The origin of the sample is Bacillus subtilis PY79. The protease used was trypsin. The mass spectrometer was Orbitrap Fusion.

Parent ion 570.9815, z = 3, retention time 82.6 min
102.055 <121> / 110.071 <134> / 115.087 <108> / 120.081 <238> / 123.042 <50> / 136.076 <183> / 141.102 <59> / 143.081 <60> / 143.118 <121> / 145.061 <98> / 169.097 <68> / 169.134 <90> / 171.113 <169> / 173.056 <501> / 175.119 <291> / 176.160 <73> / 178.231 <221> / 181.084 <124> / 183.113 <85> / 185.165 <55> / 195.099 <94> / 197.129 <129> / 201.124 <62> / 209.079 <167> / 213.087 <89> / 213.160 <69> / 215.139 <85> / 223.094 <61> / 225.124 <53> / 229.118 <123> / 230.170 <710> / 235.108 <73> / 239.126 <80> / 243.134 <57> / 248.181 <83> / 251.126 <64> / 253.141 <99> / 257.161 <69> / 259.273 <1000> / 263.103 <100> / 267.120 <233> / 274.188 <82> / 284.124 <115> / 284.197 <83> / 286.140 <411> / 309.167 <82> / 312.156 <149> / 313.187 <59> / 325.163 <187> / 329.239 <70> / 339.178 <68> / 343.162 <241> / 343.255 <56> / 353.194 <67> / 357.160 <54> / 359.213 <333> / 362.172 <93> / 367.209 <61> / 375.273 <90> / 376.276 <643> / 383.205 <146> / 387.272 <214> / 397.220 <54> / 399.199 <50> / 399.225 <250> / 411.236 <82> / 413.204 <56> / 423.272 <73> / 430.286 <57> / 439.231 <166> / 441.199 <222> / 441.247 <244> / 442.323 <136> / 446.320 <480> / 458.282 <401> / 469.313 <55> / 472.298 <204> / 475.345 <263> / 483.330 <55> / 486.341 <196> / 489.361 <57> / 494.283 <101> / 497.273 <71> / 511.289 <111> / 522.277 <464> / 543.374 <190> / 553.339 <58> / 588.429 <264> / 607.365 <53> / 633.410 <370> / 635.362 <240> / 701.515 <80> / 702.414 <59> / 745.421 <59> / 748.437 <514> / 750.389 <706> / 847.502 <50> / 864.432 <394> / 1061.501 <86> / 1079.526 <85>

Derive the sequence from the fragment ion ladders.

Precursor neutral mass is 1709.923 Da (m/z 570.9815, charge state 3+).

y ladder (C-terminus first), start = water + proton (19.018):
y1 175.119: +156.101 = R
y2 274.188: +99.069 = V
y3 387.272: +113.084 = L/I
y4 486.341: +99.069 = V
y5 633.410: +147.069 = F
y6 748.437: +115.027 = D
y7 847.502: +99.065 = V
Going from the last y ion to the whole peptide (MH+): 863.43 = a gap of unknown composition

The b-ion series, read from the N-terminus, with a start of 1.007 (one proton):
b1 359.213: +358.206 = E with the terminal +229.16
b2 522.277: +163.064 = Y
b3 635.362: +113.085 = L/I
b4 750.389: +115.027 = D
b5 864.432: +114.043 = N

The match is (+229.16)-EYIDNVDFVIVR (calculated mass 1709.919 Da). The masses do not tell L from I, so that choice is not read from the ladders.

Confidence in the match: 99%
Identified fragments: 102.055 = E immonium, 120.081 = F immonium, 136.076 = Y immonium, 175.119 = y1, 230.170 = intact tag, 257.161 = y2-NH3, 274.188 = y2, 343.162 = int IDN, 359.213 = b1, 362.172 = int VDF, 387.272 = y3, 469.313 = y4-NH3, 486.341 = y4, 494.283 = a2, 522.277 = b2, 607.365 = a3, 633.410 = y5, 635.362 = b3, 748.437 = y6, 750.389 = b4, 847.502 = y7, 864.432 = b5, 1061.501 = b7-NH3